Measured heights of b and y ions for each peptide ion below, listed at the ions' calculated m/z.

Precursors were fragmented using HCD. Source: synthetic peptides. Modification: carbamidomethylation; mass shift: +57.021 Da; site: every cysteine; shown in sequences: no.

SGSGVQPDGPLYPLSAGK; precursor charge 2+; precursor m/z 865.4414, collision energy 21
147.113	29	y1
204.134	111	y2
275.171	83	y3
289.114	35	b4
362.203	55	y4
388.183	287	b5
516.241	552	b6
572.340	368	y6
607.824	41	y12++
671.854	215	y13++
728.321	50	b8
735.404	72	y7
749.899	51	y15++
785.342	35	b9
793.415	39	y16++
821.925	15	y17++
945.540	42	y9
995.479	43	b11
1002.562	100	y10
1117.589	21	y11
1158.543	174	b12
1214.642	999	y12
1342.700	148	y13
1368.679	23	b14
1455.711	33	b15
1526.749	48	b16

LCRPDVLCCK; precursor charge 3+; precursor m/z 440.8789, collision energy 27
147.113	25	y1
215.615	12	b3++
234.091	4	y3++
264.142	1	b4++
274.122	17	b2
290.633	24	y4++
307.143	71	y2
321.655	84	b5++
340.167	3	y5++
371.189	28	b6++
427.731	9	b7++
430.223	17	b3
446.207	10	y7++
467.174	165	y3
507.747	2	b8++
524.257	156	y8++
580.258	113	y4
587.762	1	b9++
604.273	999	y9++
642.303	99	b5
679.327	35	y5
741.371	107	b6
794.354	8	y6
854.455	10	b7
891.406	19	y7
1014.486	2	b8

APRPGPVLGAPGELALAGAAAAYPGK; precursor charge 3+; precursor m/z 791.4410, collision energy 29
147.113	156	y1
169.097	175	b2
204.134	88	y2
240.140	46	b5++
301.187	999	y3
422.251	101	b4
423.253	42	b9++
464.250	310	y4
507.298	101	b11++
535.287	119	y5
535.809	105	b12++
600.330	646	b13++
606.325	148	y6
656.872	441	b14++
677.362	237	y7
692.391	677	b15++
748.399	185	y8
748.933	274	b16++
784.451	135	b17++
805.420	790	y9
848.481	76	b19++
849.465	106	y19++
876.457	632	y10
919.518	59	b21++
989.541	311	y11
1013.589	82	b11
1060.579	240	y12
1070.611	69	b12
1173.663	77	y13
1199.653	150	b13
1383.774	63	b15

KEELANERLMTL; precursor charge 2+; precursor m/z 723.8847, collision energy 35
132.102	76	y1
233.150	293	y2
258.145	306	b2
364.190	32	y3
387.187	249	b3
485.751	148	b8++
500.271	102	b4
542.293	88	b9++
571.309	70	b5
607.814	124	b10++
633.375	280	y5
658.337	60	b11++
685.352	26	b6
762.418	159	y6
814.394	29	b7
876.461	473	y7
947.498	999	y8
970.495	37	b8
1060.582	627	y9
1083.579	23	b9
1189.625	788	y10
1214.620	35	b10
1318.667	506	y11

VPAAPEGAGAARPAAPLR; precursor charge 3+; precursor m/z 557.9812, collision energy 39
175.119	268	y1
197.128	111	b2
268.166	101	b3
288.203	17	y2
339.203	52	b4
385.256	20	y3
490.293	27	y10++
525.812	17	y11++
554.323	283	y12++
573.307	20	b13++
618.844	139	y13++
624.383	95	y6
667.370	999	y14++
702.889	342	y15++
738.408	477	y16++
786.934	120	y17++

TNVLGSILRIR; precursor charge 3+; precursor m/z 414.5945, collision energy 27
175.119	47	y1
216.098	345	b2
279.198	3	y4++
288.203	11	y2
315.166	63	b3
335.740	6	y5++
379.256	37	y6++
407.767	999	y7++
444.304	7	y3
464.309	916	y8++
513.843	880	y9++
557.388	13	y4
570.864	237	y10++
670.472	2	y5
814.526	27	y7
927.610	6	y8